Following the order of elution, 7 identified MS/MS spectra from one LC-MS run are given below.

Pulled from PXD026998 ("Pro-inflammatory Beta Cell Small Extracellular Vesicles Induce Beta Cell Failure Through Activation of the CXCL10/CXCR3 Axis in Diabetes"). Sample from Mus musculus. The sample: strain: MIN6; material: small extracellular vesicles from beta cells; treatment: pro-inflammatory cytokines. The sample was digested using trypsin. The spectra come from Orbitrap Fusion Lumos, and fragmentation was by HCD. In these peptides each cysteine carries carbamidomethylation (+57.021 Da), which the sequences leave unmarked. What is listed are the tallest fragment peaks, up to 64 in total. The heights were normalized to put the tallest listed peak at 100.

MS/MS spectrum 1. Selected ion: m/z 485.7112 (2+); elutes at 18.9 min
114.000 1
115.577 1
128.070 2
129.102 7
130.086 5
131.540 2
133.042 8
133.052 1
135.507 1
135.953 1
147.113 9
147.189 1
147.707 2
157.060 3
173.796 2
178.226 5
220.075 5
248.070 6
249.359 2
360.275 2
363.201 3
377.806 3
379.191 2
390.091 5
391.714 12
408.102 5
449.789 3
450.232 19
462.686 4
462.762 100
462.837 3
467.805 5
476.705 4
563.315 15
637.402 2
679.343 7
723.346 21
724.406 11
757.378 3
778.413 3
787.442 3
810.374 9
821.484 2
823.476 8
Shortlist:
  CSCISTSR [0.99]
Cleavages seen: 5 of 7
Fragment matches: 133.042: a1; 220.075: a2; 248.070: b2; 363.201: y3; 390.091: b3-H2O; 408.102: b3; 450.232: y4; 476.705: precursor-H2O++; 563.315: y5; 723.346: y6; 810.374: y7

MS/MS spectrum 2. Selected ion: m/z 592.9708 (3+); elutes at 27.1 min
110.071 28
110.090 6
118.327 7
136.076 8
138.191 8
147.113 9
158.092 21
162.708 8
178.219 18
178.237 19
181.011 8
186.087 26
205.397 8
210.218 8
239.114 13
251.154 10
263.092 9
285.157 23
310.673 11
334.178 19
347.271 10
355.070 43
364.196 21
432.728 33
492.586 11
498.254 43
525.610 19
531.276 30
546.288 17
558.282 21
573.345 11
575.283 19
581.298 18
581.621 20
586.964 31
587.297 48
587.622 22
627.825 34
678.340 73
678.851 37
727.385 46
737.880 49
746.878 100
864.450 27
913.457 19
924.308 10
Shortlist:
  NAVHTYVQHGSHLSAR [0.90]
Cleavages seen: 7 of 15
Fragment matches: 110.071: immonium H; 136.076: immonium Y; 158.092: a2; 186.087: b2; 239.114: HT internal; 285.157: b3; 364.196: y7++; 432.728: y8++; 498.254: y13+++; 531.276: y14+++; 546.288: y10++; 586.964: precursor-H2O+++; 587.297: precursor-NH3+++; 627.825: y11++; 678.340: y12++; 727.385: y7; 737.880: y13-H2O++; 746.878: y13++; 864.450: y8; 913.457: b8

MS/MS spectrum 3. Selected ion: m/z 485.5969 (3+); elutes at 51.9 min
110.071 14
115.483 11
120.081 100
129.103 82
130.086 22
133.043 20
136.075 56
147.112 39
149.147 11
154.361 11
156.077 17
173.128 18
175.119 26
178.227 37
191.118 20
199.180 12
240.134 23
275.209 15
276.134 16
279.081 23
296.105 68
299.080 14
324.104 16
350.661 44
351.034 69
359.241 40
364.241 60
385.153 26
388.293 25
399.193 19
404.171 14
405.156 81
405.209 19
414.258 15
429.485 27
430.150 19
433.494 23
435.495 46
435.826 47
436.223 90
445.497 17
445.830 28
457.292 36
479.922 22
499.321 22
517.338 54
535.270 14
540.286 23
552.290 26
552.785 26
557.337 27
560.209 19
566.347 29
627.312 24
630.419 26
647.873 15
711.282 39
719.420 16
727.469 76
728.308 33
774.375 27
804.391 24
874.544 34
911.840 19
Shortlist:
  CYEKFPLELKK [0.99]
Cleavages seen: 9 of 10
Fragment matches: 120.081: immonium F; 129.103: y1-H2O; 130.086: y1-NH3; 133.043: a1; 136.075: immonium Y; 147.112: y1; 275.209: y2; 296.105: a2; 324.104: b2; 364.241: y6++; 388.293: y3; 404.171: b6-H2O++; 479.922: precursor-NH3+++; 499.321: y4-H2O; 517.338: y4; 557.337: y9-H2O++; 566.347: y9++; 630.419: y5; 647.873: y10++; 711.282: b5-NH3; 727.469: y6; 728.308: b5; 874.544: y7

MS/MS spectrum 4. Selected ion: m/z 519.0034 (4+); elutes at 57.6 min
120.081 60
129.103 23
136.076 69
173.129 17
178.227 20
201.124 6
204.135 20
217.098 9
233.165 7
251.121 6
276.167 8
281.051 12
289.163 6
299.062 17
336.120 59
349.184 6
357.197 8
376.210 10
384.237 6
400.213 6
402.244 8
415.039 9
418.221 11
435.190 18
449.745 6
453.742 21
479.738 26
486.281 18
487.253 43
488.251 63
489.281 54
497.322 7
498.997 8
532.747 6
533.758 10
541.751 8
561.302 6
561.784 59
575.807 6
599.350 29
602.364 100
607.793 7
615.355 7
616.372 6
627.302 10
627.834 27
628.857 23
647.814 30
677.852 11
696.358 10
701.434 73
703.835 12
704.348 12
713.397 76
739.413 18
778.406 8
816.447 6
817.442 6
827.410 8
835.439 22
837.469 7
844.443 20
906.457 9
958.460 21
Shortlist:
  IRITDNM(ox)FCAGYKPGEGK [0.99]
Cleavages seen: 9 of 17
Fragment matches: 120.081: immonium F; 129.103: y1-H2O; 136.076: immonium Y; 204.135: y2; 357.197: b6++; 418.221: y8++; 453.742: y9++; 487.253: y5; 533.758: y10++; 599.350: b5; 615.355: y6; 696.358: b6-NH3; 713.397: b6; 778.406: y7; 835.439: y8; 906.457: y9
Probably mixed in: DGYVLSLNR [z=2] - 289.163: y2; 336.120: b3; 402.244: y3; 435.190: b4; 489.281: y4; 602.364: y5; 701.434: y6

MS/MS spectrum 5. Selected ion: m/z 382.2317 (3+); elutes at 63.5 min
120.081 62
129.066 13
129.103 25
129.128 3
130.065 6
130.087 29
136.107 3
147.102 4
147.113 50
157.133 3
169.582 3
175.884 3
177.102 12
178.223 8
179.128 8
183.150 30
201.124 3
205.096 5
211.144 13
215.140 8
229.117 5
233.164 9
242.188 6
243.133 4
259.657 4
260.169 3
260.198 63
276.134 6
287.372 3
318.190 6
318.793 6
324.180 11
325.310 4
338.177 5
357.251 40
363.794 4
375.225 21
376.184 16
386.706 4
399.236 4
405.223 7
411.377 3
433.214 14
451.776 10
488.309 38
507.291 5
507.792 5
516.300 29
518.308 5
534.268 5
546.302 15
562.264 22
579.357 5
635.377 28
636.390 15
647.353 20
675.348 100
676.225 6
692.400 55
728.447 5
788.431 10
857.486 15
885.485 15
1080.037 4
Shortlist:
  LERFEIPIK [0.99]
Cleavages seen: 8 of 8
Fragment matches: 120.081: immonium F; 129.103: y1-H2O; 130.087: y1-NH3; 147.113: y1; 179.128: y3++; 183.150: IP-CO internal; 211.144: IP internal; 215.140: a2; 242.188: y2-H2O; 243.133: b2; 260.198: y2; 338.177: b5++; 357.251: y3; 399.236: b3; 451.776: y7++; 507.291: y8-H2O++; 507.792: y8-H2O++ iso1; 516.300: y8++; 518.308: a4; 546.302: b4; 562.264: ERFE internal; 647.353: a5; 675.348: b5; 788.431: b6; 857.486: a7; 885.485: b7
Probably mixed in: AGFLDLK [z=2] - 129.066: b2; 276.134: b3; 375.225: y3; 488.309: y4; 635.377: y5; 692.400: y6

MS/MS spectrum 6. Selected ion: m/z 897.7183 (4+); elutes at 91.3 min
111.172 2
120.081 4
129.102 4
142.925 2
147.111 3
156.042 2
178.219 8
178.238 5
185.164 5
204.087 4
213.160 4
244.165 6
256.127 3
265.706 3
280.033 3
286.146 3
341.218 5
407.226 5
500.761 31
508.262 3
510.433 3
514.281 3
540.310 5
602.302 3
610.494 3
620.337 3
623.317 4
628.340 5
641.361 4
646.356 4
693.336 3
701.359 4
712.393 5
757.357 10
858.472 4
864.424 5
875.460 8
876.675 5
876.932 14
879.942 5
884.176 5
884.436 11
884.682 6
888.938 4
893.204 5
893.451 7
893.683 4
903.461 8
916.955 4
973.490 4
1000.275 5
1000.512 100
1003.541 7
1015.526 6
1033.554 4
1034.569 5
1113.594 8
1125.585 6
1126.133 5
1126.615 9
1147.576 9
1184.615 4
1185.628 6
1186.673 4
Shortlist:
  VIQAQTAYSANPASQAFVLVDASAALPPDGNLYPK [0.90]
Cleavages seen: 15 of 34
Fragment matches: 120.081: immonium F; 129.102: y1-H2O; 147.111: y1; 185.164: a2; 213.160: b2; 244.165: y2; 256.127: PAS internal; 341.218: b3; 407.226: y3; 500.761: y9++; 540.310: b5; 628.340: y12++; 641.361: b6; 712.393: b7; 875.460: b8; 893.204: precursor-H2O++++; 893.451: precursor-NH3++++; 903.461: y8; 1000.512: y9; 1015.526: b10-H2O; 1113.594: y10; 1147.576: b11; 1184.615: y11

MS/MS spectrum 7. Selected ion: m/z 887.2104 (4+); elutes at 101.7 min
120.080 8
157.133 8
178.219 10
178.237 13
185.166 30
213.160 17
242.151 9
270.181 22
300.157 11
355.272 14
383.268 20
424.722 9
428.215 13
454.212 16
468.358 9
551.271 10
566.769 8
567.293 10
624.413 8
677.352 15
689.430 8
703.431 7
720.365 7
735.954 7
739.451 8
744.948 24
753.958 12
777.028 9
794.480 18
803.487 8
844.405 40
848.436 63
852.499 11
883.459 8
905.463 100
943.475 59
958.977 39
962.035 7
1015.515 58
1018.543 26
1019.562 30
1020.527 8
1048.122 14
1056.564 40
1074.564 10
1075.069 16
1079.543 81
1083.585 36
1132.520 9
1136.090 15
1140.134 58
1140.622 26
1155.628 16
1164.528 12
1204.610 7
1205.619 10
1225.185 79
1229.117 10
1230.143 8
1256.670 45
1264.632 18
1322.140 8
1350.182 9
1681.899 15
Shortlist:
  KETNLCLSADVSEARELLQLADALGPSICMLK [0.90]
Cleavages seen: 11 of 31
Fragment matches: 242.151: ALG internal; 300.157: LAD internal; 424.722: y7++; 428.215: QLAD internal; 551.271: y4; 566.769: b10++; 677.352: b18+++; 848.436: y7; 905.463: y8; 958.977: b17++; 1015.515: b18++; 1018.543: y9; 1079.543: b19++; 1132.520: b10; 1136.090: b20++; 1204.610: y11; 1205.619: y11 iso1; 1229.117: b22++; 1264.632: b23++
Probably mixed in: IVGLIQDLKPNTITVLVNYLCFK [z=3] - 213.160: b2; 270.181: b3; 383.268: b4; 454.212: y3; 567.293: y4; 624.413: b6; 844.405: y6; 943.475: y7; 1155.628: y9; 1256.670: y10; 1681.899: y14